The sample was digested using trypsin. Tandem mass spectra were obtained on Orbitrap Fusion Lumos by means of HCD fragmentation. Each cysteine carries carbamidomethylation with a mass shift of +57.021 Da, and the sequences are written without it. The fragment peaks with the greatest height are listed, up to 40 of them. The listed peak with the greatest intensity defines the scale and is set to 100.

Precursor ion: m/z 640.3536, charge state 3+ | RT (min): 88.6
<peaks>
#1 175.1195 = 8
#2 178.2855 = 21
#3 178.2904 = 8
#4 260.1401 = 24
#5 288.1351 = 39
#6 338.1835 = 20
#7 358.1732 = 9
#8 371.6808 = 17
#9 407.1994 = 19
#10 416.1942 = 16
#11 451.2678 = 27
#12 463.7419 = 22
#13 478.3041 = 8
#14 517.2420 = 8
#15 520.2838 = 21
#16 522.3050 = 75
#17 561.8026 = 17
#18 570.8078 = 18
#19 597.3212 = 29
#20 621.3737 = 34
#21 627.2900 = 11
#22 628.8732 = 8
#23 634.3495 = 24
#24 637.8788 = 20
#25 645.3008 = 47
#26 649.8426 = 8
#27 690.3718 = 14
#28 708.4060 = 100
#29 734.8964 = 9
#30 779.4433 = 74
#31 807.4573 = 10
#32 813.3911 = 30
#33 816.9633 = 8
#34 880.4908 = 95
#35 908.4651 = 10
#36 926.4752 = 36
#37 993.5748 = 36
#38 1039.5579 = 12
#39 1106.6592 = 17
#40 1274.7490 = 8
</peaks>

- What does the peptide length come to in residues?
  Length: 17 residues.

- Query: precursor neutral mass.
  1918.039 Da [(m/z − 1.00728) × 3].

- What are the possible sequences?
  TWQTQPALLTASVALYR (99%)

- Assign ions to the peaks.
  m/z 175.1195: y1
m/z 260.1401: a2
m/z 288.1351: b2
m/z 338.1835: y2
m/z 358.1732: internal QTQ
m/z 416.1942: b3
m/z 451.2678: y3
m/z 517.2420: b4
m/z 522.3050: y4
m/z 621.3737: y5
m/z 627.2900: b5-18
m/z 628.8732: y12-18^2
m/z 634.3495: parent-18^3
m/z 637.8788: y12^2
m/z 645.3008: b5
m/z 708.4060: y6
m/z 779.4433: y7
m/z 807.4573: y15-18^2
m/z 813.3911: b7
m/z 880.4908: y8
m/z 908.4651: b8-18
m/z 926.4752: b8
m/z 993.5748: y9
m/z 1039.5579: b9
m/z 1106.6592: y10
m/z 1274.7490: y12

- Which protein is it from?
  Malonyl CoA-acyl carrier protein transacylase (fabD, Q8X8I7), residues 59 to 75.

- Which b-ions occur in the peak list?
  b2, b3, b4, b5, b7, b8 and b9.

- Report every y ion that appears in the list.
  y1, y2, y3, y4, y5, y6, y7, y8, y9, y10 and y12.

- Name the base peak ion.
  That peak, m/z 708.4060, is y6: the last 6 residues (SVALYR), charge 1+.